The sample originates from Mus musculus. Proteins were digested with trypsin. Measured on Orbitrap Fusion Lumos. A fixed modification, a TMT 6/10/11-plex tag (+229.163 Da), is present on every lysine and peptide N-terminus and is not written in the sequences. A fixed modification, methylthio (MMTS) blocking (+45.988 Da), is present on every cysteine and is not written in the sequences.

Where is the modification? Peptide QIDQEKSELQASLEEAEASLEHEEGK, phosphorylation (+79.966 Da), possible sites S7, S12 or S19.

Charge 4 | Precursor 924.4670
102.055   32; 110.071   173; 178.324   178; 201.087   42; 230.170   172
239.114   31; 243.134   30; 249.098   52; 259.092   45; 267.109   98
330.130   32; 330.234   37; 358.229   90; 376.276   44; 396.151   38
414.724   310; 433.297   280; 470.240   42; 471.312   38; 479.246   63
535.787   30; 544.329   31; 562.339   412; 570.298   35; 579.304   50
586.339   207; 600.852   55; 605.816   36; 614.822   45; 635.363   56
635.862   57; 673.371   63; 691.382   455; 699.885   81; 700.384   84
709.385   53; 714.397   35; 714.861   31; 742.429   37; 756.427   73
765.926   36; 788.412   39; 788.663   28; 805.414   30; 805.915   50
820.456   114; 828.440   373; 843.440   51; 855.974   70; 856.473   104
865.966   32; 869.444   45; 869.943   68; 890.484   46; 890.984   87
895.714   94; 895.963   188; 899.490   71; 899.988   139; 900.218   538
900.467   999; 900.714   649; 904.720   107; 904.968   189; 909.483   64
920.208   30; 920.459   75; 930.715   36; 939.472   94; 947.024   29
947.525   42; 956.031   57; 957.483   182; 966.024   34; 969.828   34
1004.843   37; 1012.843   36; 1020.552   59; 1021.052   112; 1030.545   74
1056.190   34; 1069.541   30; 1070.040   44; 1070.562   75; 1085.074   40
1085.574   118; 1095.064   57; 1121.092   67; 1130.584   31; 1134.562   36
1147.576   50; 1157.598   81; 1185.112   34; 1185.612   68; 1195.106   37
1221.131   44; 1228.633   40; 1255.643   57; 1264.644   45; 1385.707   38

The site is S7, that is, QIDQEKS[+79.9663]ELQASLEEAEASLEHEEGK. Modification at S7 explains b9++ at 805.414, b10++ at 869.444 and b11++ at 904.968; modification at S12 does not. On the basis of y8++ at 579.304, b11++ at 904.968 and y8+ at 1157.598, the site that fits is S7, not S19.

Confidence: 99%
Fragment annotation: E immonium 102.055; H immonium 110.071; int(EA) 201.087; cleaved tag 230.170; int(EH-CO) 239.114; int(EL) 243.134; int(EH-H2O) 249.098; int(EE) 259.092; int(EH) 267.109; int(EEA) 330.130; a1+ 330.234; b1+ 358.229; y1+ 376.276; int(EHE) 396.151; y5++ 414.724; y2+ 433.297; y6-H2O++ 470.240; b2+ 471.312; y6++ 479.246; y7++ 535.787; y3-H2O+ 544.329; y3+ 562.339; y8-H2O++ 570.298; y8++ 579.304; b3+ 586.339; b6++ 600.852; y9-H2O++ 605.816; y9++ 614.822; b7-H3PO4++ 635.363; b7-H3PO4++ 13C 635.862; y4-H2O+ 673.371; y4+ 691.382; b8-H3PO4++ 699.885; b8-H3PO4++ 13C 700.384; b4+ 714.397; y11++ 714.861; b9-H3PO4++ 756.427; b9++ 805.414; b9++ 13C 805.915; b10-H3PO4++ 820.456; y5+ 828.440; b5+ 843.440; b11-H3PO4++ 855.974; b11-H3PO4++ 13C 856.473; b10++ 869.444; b10++ 13C 869.943; b11-H2O++ 895.963; b12-H3PO4++ 899.490; b12-H3PO4++ 13C 899.988; b11++ 904.968; prec-NH3++++ 920.208; prec-NH3++++ 13C 920.459; y6-H2O+ 939.472; b13-H3PO4++ 956.031; y6+ 957.483; b14-H3PO4++ 1020.552; b14-H3PO4++ 13C 1021.052; b14++ 1069.541; b14++ 13C 1070.040; y7+ 1070.562; b15-H3PO4++ 1085.074; y8+ 1157.598; b17-H3PO4++ 1185.112; b17-H3PO4++ 13C 1185.612; y9+ 1228.633